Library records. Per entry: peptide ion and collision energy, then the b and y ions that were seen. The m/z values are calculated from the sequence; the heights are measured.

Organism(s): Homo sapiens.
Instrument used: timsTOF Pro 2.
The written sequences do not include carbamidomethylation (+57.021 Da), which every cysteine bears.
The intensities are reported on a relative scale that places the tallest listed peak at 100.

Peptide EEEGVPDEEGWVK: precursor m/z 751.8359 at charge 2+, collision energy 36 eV
mz: 259.092, intensity: 37.9, label: b2;
mz: 388.135, intensity: 24.8, label: b3;
mz: 432.261, intensity: 15.0, label: y3;
mz: 445.157, intensity: 98.0, label: b4;
mz: 489.282, intensity: 27.4, label: y4;
mz: 544.225, intensity: 55.6, label: b5;
mz: 618.325, intensity: 15.0, label: y5;
mz: 747.367, intensity: 7.2, label: y6;
mz: 959.447, intensity: 100.0, label: y8;
mz: 1058.515, intensity: 20.3, label: y9;
mz: 1115.537, intensity: 34.6, label: y10;
mz: 1244.579, intensity: 6.5, label: y11

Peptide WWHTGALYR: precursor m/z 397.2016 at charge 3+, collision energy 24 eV
mz: 338.182, intensity: 100.0, label: y2;
mz: 451.266, intensity: 45.8, label: y3;
mz: 522.303, intensity: 45.8, label: y4;
mz: 680.373, intensity: 45.8, label: y6;
mz: 817.432, intensity: 43.8, label: y7

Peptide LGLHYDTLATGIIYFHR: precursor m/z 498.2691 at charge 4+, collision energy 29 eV
mz: 459.246, intensity: 17.2, label: y3;
mz: 584.319, intensity: 50.0, label: b5;
mz: 622.310, intensity: 68.9, label: y4;
mz: 699.346, intensity: 19.0, label: b6;
mz: 735.394, intensity: 79.3, label: y5;
mz: 800.394, intensity: 43.1, label: b7;
mz: 848.478, intensity: 36.2, label: y6;
mz: 905.499, intensity: 36.2, label: y7;
mz: 1006.547, intensity: 100.0, label: y8

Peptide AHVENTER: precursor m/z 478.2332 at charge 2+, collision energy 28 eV
mz: 209.103, intensity: 50.9, label: b2;
mz: 304.162, intensity: 47.4, label: y2;
mz: 308.172, intensity: 79.0, label: b3;
mz: 405.209, intensity: 19.3, label: y3;
mz: 437.214, intensity: 17.5, label: b4;
mz: 519.252, intensity: 94.7, label: y4;
mz: 551.257, intensity: 19.3, label: b5;
mz: 648.295, intensity: 100.0, label: y5;
mz: 652.305, intensity: 17.5, label: b6;
mz: 747.363, intensity: 82.5, label: y6

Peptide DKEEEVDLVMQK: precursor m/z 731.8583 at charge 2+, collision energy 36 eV
mz: 244.129, intensity: 69.5, label: b2;
mz: 275.171, intensity: 100.0, label: y2;
mz: 373.172, intensity: 57.3, label: b3;
mz: 406.212, intensity: 46.3, label: y3;
mz: 502.214, intensity: 25.6, label: b4;
mz: 505.280, intensity: 59.8, label: y4;
mz: 618.364, intensity: 26.8, label: y5;
mz: 631.257, intensity: 46.3, label: b5;
mz: 730.325, intensity: 53.7, label: b6;
mz: 733.391, intensity: 51.2, label: y6;
mz: 832.460, intensity: 43.9, label: y7;
mz: 845.352, intensity: 25.6, label: b7;
mz: 958.436, intensity: 32.9, label: b8;
mz: 961.502, intensity: 24.4, label: y8;
mz: 1090.545, intensity: 13.4, label: y9;
mz: 1219.588, intensity: 34.2, label: y10

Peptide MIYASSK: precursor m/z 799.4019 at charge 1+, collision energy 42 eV
mz: 321.177, intensity: 80.0, label: y3;
mz: 392.214, intensity: 100.0, label: y4;
mz: 408.195, intensity: 48.9, label: b3;
mz: 479.232, intensity: 57.8, label: b4;
mz: 555.277, intensity: 80.0, label: y5;
mz: 566.264, intensity: 48.9, label: b5;
mz: 653.296, intensity: 46.7, label: b6

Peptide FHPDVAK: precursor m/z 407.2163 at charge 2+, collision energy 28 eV
mz: 218.150, intensity: 34.2, label: y2;
mz: 285.135, intensity: 72.2, label: b2;
mz: 317.218, intensity: 100.0, label: y3;
mz: 432.245, intensity: 17.7, label: y4;
mz: 497.214, intensity: 29.1, label: b4;
mz: 529.298, intensity: 73.4, label: y5;
mz: 596.283, intensity: 12.7, label: b5;
mz: 666.357, intensity: 62.0, label: y6

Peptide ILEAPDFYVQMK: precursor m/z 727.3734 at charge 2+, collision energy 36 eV
mz: 227.175, intensity: 28.6, label: b2;
mz: 278.153, intensity: 42.8, label: y2;
mz: 356.218, intensity: 46.7, label: b3;
mz: 406.212, intensity: 10.5, label: y3;
mz: 427.255, intensity: 40.9, label: b4;
mz: 505.280, intensity: 41.9, label: y4;
mz: 639.335, intensity: 47.6, label: b6;
mz: 668.344, intensity: 45.7, label: y5;
mz: 815.412, intensity: 100.0, label: y6;
mz: 930.439, intensity: 46.7, label: y7;
mz: 949.467, intensity: 27.6, label: b8;
mz: 1027.492, intensity: 89.5, label: y8;
mz: 1098.529, intensity: 9.5, label: y9;
mz: 1227.571, intensity: 36.2, label: y10